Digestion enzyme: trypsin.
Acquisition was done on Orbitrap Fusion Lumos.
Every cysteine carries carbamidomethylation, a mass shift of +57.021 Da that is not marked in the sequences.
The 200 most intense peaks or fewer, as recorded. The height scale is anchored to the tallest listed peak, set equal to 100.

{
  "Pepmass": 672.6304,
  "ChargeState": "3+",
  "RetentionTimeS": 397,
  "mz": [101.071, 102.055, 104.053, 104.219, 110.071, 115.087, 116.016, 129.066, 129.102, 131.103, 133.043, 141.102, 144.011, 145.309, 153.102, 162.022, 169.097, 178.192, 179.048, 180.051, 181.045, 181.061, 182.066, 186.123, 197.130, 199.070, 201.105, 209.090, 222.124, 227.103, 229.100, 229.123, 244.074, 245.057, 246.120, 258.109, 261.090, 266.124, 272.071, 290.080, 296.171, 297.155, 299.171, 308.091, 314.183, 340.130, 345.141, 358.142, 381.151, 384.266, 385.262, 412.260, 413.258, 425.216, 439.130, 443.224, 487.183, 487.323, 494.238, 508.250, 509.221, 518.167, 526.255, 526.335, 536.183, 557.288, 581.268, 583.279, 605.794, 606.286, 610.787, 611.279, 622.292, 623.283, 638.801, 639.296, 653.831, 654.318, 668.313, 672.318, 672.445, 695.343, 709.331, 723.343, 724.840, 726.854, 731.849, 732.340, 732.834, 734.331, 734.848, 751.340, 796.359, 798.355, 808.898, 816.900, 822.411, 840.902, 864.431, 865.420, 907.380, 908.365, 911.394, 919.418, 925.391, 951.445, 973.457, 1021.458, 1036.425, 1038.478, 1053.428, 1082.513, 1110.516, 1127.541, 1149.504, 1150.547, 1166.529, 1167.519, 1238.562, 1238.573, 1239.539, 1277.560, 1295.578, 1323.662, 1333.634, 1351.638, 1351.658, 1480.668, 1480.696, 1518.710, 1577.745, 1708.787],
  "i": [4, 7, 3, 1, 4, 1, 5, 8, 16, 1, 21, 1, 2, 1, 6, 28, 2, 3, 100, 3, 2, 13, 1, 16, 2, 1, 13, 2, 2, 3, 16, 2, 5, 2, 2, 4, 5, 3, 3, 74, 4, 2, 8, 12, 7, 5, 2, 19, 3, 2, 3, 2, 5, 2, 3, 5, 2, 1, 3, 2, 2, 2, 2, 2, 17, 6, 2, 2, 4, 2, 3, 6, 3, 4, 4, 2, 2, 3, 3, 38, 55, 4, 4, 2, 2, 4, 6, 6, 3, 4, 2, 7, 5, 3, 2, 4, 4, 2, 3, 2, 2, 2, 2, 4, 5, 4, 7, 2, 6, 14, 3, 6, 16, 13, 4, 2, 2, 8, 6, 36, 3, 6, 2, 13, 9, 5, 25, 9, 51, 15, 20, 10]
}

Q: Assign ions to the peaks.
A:
mz,ion
179.048,y1
308.091,y2
439.130,y3
536.183,y4
186.123,b2
314.183,b3
443.224,b4
973.457,b9
1110.516,b10
1238.573,b11
1351.658,b12
1480.696,b13
1577.745,b14
1708.787,b15
919.418,b16++
290.080,y2-H2O
169.097,b2-NH3
296.171,b3-H2O
297.155,b3-NH3
425.216,b4-H2O
610.787,b11-H2O++
611.279,b11-NH3++
731.849,b13-H2O++
732.340,b13-NH3++
1082.513,a10
1323.662,a12
201.105,internal PM-CO
209.090,internal EP-H2O
227.103,internal EP
229.100,internal PM
258.109,internal QE
261.090,internal ME
266.124,internal HQ
340.130,internal EPM-H2O
345.141,internal QES
358.142,internal EPM
381.151,internal QDH
487.183,internal EPME
494.238,internal LQDH
508.250,internal HQIE
101.071,immonium Q
102.055,immonium E
104.053,immonium M
110.071,immonium H
133.043,immonium C(cam)
180.051,y1 M+1

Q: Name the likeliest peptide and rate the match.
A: GKQESSLQDHQIEPMEC
Est. probability: 0.99

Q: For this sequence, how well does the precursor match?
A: The computed m/z is 672.6314; the error is therefore -1.5 ppm.

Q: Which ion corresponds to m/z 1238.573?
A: The peak at m/z 1238.573 belongs to b11, i.e. the first 11 residues (GKQESSLQDHQ), charge 1+.